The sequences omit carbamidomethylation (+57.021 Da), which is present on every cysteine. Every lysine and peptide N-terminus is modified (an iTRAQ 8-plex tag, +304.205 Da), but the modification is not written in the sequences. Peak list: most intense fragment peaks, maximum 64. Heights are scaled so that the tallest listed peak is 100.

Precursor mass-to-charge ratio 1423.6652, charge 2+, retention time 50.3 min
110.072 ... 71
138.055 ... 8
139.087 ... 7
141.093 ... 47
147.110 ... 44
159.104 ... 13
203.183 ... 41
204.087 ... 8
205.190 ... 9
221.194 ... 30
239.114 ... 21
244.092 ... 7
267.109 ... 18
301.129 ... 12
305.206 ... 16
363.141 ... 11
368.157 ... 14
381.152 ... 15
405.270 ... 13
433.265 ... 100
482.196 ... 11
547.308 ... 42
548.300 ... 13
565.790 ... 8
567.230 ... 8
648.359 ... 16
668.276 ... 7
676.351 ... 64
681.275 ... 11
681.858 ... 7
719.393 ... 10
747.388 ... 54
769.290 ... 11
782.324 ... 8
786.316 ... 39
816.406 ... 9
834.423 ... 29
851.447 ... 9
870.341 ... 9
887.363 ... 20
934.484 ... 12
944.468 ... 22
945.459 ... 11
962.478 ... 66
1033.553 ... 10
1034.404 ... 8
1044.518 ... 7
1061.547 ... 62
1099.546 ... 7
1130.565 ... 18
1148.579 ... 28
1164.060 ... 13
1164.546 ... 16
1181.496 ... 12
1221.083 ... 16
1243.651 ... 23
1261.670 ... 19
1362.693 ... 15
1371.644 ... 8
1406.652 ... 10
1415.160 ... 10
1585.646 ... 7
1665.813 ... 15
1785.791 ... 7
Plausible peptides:
- QNEASQVSITSTDFFTHENWNS, probability 99%
Mods: only the fixed ones
Calculated monoisotopic mass: 2845.3098 Da
Precursor error: +2.1 ppm
Intensity explained: 75%
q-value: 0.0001
Precursor neutral mass: 2845.316 Da
Peptide ends: one end was not made by the enzyme
Stretches of unproven order: S11-D13, W20-S22
Matched peaks: 786.316 [y6], 887.363 [y7], 1181.496 [y9], 1585.646 [y13], 1785.791 [y15], 433.265 [b1], 547.308 [b2], 676.351 [b3], 747.388 [b4], 834.423 [b5], 962.478 [b6], 1061.547 [b7], 1148.579 [b8], 1261.670 [b9], 1362.693 [b10], 1665.813 [b13], 1099.546 [b17²⁺], 1164.060 [b18²⁺], 1221.083 [b19²⁺], 769.290 [y6-NH3], 870.341 [y7-NH3], 816.406 [b5-H2O], 944.468 [b6-H2O], 945.459 [b6-NH3], 1044.518 [b7-NH3], 1130.565 [b8-H2O], 1243.651 [b9-H2O], 405.270 [a1], 648.359 [a3], 719.393 [a4], 934.484 [a6], 1033.553 [a7], 1415.160 [precursor-NH3²⁺], 239.114 [internal TH], 244.092 [internal NE], 267.109 [internal HE], 301.129 [internal NW], 363.141 [internal HEN-H2O], 368.157 [internal THE], 381.152 [internal HEN], 482.196 [internal THEN], 567.230 [internal HENW], 110.072 [imm H]

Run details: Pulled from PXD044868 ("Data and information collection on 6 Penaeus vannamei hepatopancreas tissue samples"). The biological material was derived from Penaeus vannamei. Conditions of this sample: material: hepatopancreas; treatment: white spot syndrome virus infection; time: 12 h post infection. The protease here was trypsin. For these measurements the instrument was Q Exactive HF.